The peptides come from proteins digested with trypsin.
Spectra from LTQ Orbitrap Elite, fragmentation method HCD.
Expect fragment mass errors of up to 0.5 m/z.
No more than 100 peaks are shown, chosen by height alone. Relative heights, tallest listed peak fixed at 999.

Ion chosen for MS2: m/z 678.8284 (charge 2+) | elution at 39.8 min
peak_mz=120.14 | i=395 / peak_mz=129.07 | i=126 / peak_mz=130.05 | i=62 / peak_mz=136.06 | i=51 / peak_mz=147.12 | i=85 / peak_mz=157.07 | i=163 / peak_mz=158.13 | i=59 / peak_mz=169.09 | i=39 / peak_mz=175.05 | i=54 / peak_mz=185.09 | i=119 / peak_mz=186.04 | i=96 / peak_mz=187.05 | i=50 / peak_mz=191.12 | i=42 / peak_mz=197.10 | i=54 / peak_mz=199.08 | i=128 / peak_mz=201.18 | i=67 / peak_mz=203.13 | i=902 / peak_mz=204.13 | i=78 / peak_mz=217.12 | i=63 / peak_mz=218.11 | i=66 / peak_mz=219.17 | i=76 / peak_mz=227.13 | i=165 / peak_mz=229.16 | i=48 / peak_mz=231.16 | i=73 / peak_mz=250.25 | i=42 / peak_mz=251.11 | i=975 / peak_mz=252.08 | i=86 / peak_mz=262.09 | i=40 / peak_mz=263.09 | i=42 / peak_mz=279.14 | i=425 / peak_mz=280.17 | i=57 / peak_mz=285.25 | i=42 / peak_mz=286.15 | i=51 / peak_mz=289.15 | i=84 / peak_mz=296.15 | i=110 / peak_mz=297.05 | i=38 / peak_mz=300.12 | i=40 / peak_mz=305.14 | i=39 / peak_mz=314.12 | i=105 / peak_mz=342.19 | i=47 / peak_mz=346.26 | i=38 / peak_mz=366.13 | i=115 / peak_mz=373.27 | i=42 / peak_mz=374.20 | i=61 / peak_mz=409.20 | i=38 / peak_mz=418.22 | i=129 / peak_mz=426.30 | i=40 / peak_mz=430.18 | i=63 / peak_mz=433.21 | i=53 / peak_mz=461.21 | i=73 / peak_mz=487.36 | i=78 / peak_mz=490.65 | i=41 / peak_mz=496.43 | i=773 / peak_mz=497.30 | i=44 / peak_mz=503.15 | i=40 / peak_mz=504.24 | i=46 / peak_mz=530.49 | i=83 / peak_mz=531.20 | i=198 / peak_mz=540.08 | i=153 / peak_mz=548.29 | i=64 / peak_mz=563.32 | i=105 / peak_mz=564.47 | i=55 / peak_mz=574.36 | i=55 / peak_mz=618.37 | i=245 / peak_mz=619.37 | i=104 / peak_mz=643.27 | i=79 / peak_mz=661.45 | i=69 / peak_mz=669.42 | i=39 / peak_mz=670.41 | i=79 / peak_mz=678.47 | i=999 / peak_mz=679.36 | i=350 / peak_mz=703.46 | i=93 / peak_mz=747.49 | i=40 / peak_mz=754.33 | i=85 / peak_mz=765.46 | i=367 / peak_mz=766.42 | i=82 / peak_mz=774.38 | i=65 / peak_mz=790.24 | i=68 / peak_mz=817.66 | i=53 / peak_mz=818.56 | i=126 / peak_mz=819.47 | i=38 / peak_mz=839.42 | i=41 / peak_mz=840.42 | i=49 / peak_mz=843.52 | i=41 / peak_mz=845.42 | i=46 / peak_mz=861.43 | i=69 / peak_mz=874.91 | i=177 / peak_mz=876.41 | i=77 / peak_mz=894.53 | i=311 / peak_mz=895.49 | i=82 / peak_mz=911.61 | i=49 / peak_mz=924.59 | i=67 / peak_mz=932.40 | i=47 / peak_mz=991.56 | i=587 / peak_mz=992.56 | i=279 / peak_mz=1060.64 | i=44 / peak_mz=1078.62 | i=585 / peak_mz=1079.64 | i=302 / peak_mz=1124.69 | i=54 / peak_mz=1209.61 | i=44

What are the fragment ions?
y1-H2O = 129.07 | y1 = 147.12 | y2-NH3 = 201.18 | y2 = 218.11 | a2 = 251.11 | b2 = 279.14 | y3 = 289.15 | b3 = 366.13 | y4 = 418.22 | y9²⁺ = 496.43 | y5 = 531.20 | y10²⁺ = 540.08 | b5-H2O = 574.36 | y6 = 618.37 | y6 isotope = 619.37 | y7-H2O = 747.49 | y7 = 765.46 | y7 isotope = 766.42 | y8-H2O = 876.41 | y8 = 894.53 | y8 isotope = 895.49 | y9 = 991.56 | y9 isotope = 992.56 | y10-H2O = 1060.64 | y10 = 1078.62 | y10 isotope = 1079.64 | y11 = 1209.61

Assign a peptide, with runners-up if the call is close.
FMSPEFSLEAAK (99%)

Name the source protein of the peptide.
Phosphoglucomutase (Ccel_1417, B8I1H3, Ruminiclostridium cellulolyticum), residues 94 to 105.